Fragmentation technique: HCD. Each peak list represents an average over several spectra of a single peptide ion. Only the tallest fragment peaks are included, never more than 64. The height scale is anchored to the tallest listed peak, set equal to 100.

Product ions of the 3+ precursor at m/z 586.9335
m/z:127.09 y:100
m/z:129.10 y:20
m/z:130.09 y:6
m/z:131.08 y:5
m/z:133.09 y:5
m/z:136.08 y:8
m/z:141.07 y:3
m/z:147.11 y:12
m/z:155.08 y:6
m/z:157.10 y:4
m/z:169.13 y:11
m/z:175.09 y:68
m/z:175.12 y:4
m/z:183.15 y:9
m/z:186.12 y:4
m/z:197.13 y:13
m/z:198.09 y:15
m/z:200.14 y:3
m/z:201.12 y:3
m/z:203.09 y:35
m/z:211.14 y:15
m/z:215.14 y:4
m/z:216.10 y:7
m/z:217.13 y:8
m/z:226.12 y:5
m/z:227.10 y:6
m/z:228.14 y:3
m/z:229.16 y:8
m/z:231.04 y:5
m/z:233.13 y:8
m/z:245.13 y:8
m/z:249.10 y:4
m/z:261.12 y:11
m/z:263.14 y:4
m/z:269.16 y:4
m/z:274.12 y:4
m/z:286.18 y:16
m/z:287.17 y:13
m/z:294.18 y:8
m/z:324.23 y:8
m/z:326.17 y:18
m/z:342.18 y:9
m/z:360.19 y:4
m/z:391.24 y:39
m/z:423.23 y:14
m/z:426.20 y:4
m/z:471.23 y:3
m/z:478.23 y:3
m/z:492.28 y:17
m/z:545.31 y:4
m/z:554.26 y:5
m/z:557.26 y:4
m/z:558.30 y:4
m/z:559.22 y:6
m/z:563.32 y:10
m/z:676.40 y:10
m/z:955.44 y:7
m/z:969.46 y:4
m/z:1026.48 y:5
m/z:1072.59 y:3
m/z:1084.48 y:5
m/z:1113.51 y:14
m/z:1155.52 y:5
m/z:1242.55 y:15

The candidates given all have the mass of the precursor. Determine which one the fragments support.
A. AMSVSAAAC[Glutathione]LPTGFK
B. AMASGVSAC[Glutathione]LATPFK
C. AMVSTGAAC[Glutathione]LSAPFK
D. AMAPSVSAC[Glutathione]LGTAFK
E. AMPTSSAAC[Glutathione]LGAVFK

B - AMASGVSAC[Glutathione]LATPFK. Matching the b and y ions to the spectrum gives 3 for A, 11 for B, 4 for C, 5 for D and 6 for E.

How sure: almost certain, 99%
Peak annotations:
147.11	y1
294.18	y2
391.24	y3
492.28	y4
563.32	y5
676.40	y6
1084.48	y7
1155.52	y8
1242.55	y9
203.09	b2
274.12	b3
129.10	y1-H2O
130.09	y1-NH3
545.31	y5-H2O
175.09	a2
198.09	int. ASG-H2O
216.10	int. ASG
286.18	int. LAT